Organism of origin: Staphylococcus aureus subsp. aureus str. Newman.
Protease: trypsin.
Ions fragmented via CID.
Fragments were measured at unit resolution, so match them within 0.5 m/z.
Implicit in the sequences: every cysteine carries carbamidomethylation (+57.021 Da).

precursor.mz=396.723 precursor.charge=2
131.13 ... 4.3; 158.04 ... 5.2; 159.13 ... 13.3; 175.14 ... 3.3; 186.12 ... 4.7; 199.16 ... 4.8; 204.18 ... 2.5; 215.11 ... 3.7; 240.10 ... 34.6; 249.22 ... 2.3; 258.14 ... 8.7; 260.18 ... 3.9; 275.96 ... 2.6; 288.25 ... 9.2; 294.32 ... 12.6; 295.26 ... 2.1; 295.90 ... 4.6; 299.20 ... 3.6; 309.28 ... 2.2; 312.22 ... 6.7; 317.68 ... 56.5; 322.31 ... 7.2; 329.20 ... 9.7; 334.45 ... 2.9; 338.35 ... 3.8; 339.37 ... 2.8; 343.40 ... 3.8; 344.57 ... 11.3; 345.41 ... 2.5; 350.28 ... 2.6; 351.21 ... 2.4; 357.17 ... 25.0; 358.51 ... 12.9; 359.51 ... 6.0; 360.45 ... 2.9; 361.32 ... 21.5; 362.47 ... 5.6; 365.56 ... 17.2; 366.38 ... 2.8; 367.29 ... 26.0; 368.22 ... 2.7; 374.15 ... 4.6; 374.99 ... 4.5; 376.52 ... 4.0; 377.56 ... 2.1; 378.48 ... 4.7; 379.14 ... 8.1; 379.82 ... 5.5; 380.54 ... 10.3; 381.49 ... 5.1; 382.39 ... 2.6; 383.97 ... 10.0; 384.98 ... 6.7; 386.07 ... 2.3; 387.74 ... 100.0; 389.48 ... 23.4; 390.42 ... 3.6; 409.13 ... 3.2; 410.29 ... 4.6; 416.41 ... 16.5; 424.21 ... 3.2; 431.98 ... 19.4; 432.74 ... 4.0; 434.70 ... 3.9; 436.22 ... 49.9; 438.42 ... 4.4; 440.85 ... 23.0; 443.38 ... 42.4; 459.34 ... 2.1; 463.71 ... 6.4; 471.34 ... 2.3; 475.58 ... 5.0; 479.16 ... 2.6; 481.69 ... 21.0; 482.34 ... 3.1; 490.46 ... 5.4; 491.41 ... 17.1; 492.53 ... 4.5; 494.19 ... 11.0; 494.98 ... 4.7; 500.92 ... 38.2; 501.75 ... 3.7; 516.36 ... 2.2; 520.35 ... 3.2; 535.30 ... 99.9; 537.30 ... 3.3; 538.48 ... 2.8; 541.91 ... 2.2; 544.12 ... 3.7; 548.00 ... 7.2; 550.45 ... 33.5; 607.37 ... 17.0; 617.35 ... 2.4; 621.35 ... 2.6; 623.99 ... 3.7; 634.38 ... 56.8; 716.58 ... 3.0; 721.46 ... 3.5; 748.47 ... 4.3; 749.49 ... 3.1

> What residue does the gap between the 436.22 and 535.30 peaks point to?
The distance between the peaks is 99.08, which fits the residue mass of valine (V), 99.07.

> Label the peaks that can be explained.
175.14: y(1) +R
436.22: y(3) +NF
535.30: y(4) +V
634.38: y(5) +V
317.68: y(5) 2+
721.46: y(6) +S
361.32: y(6) 2+
159.13: b(2) +AS
258.14: b(3) +V
357.17: b(4) +V
471.34: b(5) +N
617.35: y(5)-NH3
240.10: b(3)-H2O
131.13: a(2)
329.20: a(4)
387.74: prec-H2O 2+

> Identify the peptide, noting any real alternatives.
- ASVVNFR - 99%

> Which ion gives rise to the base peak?
For m/z 387.74, the assignment is prec-H2O 2+: the whole peptide after loss of water.

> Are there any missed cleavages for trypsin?
No, none.

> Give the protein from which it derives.
Siderophore compound ABC transporter binding protein (sirA, A0A0H3K629), residues 195 to 201.